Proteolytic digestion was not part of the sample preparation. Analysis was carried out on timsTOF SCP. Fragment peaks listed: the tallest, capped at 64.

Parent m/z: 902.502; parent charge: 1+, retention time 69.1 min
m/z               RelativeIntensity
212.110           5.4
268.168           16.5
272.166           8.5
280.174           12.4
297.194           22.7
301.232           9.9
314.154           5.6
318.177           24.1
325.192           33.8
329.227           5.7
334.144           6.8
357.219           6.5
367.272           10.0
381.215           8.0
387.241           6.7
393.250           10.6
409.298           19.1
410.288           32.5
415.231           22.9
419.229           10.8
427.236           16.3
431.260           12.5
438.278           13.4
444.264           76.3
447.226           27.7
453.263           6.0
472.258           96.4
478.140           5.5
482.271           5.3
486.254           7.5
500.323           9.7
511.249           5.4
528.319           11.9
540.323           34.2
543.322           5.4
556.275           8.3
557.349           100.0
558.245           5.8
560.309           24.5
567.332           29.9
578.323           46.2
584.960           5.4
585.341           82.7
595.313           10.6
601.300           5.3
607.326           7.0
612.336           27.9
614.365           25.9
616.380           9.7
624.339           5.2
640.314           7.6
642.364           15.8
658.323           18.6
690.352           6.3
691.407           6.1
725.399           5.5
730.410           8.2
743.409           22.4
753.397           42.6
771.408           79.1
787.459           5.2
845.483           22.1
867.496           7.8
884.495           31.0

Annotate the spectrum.
y4 (431.260) | y5 (578.323) | y6 (691.407) | y8 (845.483) | b4 (325.192) | b5 (472.258) | b6 (585.341) | b7 (642.364) | b8 (771.408) | y5-H2O (560.309) | y7-H2O (730.410) | b6-H2O (567.332) | b8-H2O (753.397) | a4 (297.194) | a5 (444.264) | a6 (557.349) | a7 (614.365) | a8 (743.409) | precursor-H2O (884.495) | int. PGL (268.168) | int. PGLF (415.231) | int. FLGE (447.226) | int. PGLFL (528.319)

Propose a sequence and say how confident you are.
1) GPGLFLGEL (confidence 99%)